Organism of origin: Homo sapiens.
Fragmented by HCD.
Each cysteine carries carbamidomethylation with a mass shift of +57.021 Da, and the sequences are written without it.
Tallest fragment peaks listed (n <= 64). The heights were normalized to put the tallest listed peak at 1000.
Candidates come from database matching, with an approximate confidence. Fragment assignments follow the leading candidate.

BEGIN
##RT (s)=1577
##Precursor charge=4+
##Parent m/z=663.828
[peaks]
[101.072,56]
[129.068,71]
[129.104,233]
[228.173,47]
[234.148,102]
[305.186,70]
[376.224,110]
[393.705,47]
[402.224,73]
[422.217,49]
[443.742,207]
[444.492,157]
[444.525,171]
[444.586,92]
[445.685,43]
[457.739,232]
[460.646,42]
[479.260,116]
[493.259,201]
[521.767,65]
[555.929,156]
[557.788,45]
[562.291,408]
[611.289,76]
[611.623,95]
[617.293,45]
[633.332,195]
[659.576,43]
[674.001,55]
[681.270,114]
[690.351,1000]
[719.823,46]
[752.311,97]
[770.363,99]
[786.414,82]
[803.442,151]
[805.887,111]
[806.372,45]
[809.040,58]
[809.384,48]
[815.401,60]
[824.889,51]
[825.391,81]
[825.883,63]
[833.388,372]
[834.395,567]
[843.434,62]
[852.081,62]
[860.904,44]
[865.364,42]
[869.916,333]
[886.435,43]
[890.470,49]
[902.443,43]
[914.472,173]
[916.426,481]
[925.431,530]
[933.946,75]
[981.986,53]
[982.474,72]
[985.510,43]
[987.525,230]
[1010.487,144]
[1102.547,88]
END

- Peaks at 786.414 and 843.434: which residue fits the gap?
  Peak-to-peak difference 57.020; matches glycine (G), residue mass 57.021.

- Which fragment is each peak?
  234.15 is y2 +SK | 305.19 is y3 +A | 376.22 is y4 +A | 562.29 is y6 +GE | 633.33 is y7 +A | 690.35 is y8 +G | 803.44 is y9 +L | 402.22 is y9^2 | 890.47 is y10 +S | 987.53 is y11 +P | 1102.55 is y12 +D | 770.36 is y16^2 | 805.89 is y17^2 +A | 834.40 is y18^2 +G | 869.92 is y19^2 +A | 933.95 is y21^2 +GA | 809.04 is y26^3 | 228.17 is b2 +VK | 786.41 is b7 | 393.71 is b7^2 | 843.43 is b8 +G | 422.22 is b8^2 | 914.47 is b9 +A | 457.74 is b9^2 | 985.51 is b10 +A | 493.26 is b10^2 | 521.77 is b11^2 +G | 833.39 is b17^2 | 555.93 is b17^3 | 925.43 is b19^2 +PS | 617.29 is b19^3 | 981.99 is b20^2 +L | 1010.49 is b21^2 +G | 674.00 is b21^3 | 129.10 is y1-H2O | 825.39 is y18-H2O^2 | 825.88 is y18-NH3^2 | 860.90 is y19-H2O^2 | 824.89 is b17-NH3^2 | 916.43 is b19-H2O^2 | 659.58 is precursor-NH3^4 | 101.07 is GA-CO internal | 129.07 is GA internal

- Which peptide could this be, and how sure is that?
  VKKDEGEGAAGAGDHKDPSLGAGEAASK 99%

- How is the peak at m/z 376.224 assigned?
  It is y4 at m/z 376.224: the last 4 residues (AASK), charge 1+.

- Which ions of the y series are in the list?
  y2, y3, y4, y6, y7, y8, y9, y10, y11, y12, y16, y17, y18, y19, y21 and y26.

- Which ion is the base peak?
  The peak at m/z 690.351 is assigned to y8, which represents the last 8 residues (GAGEAASK), charge 1+.

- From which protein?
  A-kinase anchor protein 12 (AKAP12, Q02952), residues 201 to 228.